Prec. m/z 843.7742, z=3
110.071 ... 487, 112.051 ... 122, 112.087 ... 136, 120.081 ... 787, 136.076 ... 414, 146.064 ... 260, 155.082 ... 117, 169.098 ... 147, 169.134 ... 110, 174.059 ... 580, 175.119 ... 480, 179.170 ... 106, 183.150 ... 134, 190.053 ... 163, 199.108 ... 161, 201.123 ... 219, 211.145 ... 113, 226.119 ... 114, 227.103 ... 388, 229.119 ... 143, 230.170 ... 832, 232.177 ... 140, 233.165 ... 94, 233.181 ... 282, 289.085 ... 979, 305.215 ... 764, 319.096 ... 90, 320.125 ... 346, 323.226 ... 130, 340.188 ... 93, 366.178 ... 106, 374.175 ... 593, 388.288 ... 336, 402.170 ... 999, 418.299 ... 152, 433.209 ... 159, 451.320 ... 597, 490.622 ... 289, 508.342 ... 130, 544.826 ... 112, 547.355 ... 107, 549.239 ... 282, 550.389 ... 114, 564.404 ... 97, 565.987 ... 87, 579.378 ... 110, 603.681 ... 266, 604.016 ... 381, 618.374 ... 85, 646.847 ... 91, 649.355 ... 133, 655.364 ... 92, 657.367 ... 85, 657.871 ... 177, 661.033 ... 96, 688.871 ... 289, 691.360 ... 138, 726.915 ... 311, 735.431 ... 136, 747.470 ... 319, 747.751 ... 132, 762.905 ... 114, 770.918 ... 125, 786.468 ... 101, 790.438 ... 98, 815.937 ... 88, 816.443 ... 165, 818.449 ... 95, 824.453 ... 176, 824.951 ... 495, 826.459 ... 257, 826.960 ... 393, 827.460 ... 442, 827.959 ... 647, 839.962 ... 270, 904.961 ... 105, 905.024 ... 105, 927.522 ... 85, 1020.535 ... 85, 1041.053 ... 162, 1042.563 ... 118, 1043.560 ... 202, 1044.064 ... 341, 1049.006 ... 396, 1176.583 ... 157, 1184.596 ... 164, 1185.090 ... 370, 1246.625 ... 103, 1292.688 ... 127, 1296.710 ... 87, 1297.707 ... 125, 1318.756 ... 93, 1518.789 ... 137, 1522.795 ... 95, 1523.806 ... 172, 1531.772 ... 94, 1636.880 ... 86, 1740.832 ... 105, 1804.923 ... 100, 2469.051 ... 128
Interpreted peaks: 112.087 = immonium R-NH3, 120.081 = immonium F, 146.064 = a_1, 174.059 = b_1, 289.085 = b_2, 305.215 = cleaved tag, 320.125 = int FGD, 340.188 = int LPE, 374.175 = a_3, 402.170 = b_3, 433.209 = int DLFG, 451.320 = y_1, 508.342 = y_2, 549.239 = b_4, 579.378 = y_3, 726.915 = y_11-NH3++, 735.431 = y_11++, 747.470 = y_5, 747.751 = y_18+++, 839.962 = y_13-NH3++, 905.024 = y_14++
Peptide: (+42.01)-MDLFGDLPEPERSPRPAAGK(+304.21), probability 99%
Modified residues: acetylation on the N-terminus and a TMTpro tag on K20; Elemental formula: C105[13C]7H178N28[15N]2O34S; Precursor mass error: -0.4 ppm; Bonds covered: 10 of 19; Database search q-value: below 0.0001; Residues the ladder does not order: G5-D6, L7-E9, P10-R15, P16-A17

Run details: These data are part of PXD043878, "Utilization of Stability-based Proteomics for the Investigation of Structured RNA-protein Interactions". The sample material stems from Homo sapiens. Recorded for this sample: strain: LNCaP; material: nuclear lysate. For digestion, trypsin was used. The instrument in this experiment was Orbitrap Exploris 480; ions were fragmented by HCD.